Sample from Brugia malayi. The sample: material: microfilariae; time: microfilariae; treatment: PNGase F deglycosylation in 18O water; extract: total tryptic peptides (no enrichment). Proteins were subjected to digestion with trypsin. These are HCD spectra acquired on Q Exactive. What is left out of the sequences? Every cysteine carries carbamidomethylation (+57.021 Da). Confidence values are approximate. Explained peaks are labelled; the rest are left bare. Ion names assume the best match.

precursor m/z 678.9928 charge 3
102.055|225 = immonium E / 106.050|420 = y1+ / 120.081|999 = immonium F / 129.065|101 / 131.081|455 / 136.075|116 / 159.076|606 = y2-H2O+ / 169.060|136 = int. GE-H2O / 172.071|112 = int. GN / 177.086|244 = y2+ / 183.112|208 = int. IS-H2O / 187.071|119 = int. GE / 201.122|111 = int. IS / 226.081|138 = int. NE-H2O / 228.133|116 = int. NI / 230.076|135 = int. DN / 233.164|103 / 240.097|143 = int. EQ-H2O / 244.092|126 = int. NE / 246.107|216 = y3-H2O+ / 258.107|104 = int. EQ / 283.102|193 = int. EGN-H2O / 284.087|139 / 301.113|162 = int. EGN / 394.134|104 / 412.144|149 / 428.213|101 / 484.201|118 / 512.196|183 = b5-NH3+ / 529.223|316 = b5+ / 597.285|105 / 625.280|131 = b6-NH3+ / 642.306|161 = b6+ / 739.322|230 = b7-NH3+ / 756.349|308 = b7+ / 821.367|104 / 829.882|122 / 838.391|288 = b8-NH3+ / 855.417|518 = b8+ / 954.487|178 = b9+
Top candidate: LGEDNINVVEGNEQFISAS (prob. 90%)
PTMs: none; Molecular formula: C86H135N23O34; Monoisotopic mass: 2033.9542 Da; Error: +1.2 ppm; Intensity explained: 80%; Backbone bonds with an ion: 7 of 18; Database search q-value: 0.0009; Order not shown by the fragments: L1-N5, E10-S17